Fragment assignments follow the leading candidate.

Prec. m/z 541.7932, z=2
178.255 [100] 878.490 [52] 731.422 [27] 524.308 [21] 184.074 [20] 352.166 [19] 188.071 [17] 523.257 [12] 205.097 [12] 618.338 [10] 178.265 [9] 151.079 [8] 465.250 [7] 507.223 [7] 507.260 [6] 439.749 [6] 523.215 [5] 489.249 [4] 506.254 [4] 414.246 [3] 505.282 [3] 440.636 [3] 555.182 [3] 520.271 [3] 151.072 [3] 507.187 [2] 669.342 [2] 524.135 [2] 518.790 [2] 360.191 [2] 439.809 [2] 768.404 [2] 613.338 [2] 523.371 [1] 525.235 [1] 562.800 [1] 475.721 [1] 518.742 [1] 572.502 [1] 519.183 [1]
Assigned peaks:
ion	m/z
b8	878.490
b7	731.422
y2	352.166
y1	205.097
b6	618.338
y3	465.250
b8++	439.749
b4	414.246
y5	669.342
y6	768.404
Top candidate: RSAVGFLFW (very high)
Modified residues: none
Molecular formula: C54H75N13O11
Mass error: +0.9 ppm
Intensity explained: 36%
Protein: Gamma-secretase subunit PEN-2 (PSENEN, Q9NZ42)
Position in protein: 59-67
Precursor neutral mass: 1081.572 Da

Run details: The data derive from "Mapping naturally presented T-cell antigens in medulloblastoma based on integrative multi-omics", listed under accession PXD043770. The sample derives from Homo sapiens. Conditions of this sample: material: brain tumor tissue; clinical group: medulloblastoma; extract: HLA class I immunoprecipitation (W6/32). These are peptides measured without any protease digest. MS instrument: Orbitrap Fusion Lumos | fragmentation: CID.